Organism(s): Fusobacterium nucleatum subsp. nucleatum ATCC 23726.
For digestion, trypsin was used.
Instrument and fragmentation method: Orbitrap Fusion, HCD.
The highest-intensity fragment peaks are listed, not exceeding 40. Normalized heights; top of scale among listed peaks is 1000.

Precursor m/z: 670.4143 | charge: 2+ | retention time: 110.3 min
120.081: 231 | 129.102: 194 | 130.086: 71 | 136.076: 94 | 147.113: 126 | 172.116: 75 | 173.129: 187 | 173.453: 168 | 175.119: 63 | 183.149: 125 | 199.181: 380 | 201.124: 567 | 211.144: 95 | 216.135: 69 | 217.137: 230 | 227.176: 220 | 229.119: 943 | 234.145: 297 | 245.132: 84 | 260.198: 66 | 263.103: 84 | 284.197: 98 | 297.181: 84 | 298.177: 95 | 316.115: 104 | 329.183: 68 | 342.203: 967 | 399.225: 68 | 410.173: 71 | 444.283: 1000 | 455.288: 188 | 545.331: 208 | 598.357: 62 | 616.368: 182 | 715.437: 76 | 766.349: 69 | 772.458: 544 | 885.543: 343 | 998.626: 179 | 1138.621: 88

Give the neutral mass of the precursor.
The value is 1338.814 Da, the product of (m/z − 1.00728) and 2.

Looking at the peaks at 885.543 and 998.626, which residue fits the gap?
Delta = 113.083; match: leucine or isoleucine (L/I) (residue mass 113.084).

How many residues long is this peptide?
Peptide length = 13 residues.

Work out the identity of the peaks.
{"y_1-H2O": 129.102, "y_1-NH3": 130.086, "y_1": 147.113, "internal PI-CO": 183.149, "internal LI-CO": 199.181, "a_2": 201.124, "internal PI": 211.144, "y_2-H2O": 216.135, "internal LI": 227.176, "b_2": 229.119, "y_2": 234.145, "internal ILG": 284.197, "internal PIS": 298.177, "internal GVAT": 329.183, "b_3": 342.203, "internal TPIS": 399.225, "y_4": 444.283, "b_4": 455.288, "y_5": 545.331, "y_6-H2O": 598.357, "y_6": 616.368, "y_7": 715.437, "y_8": 772.458, "y_9": 885.543, "y_10": 998.626}

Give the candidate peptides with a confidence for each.
- DLIILGVATPISK | 0.99

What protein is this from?
Antioxidant, AhpC/TSA family (tlpA, D5RCH4), residues 88 to 100.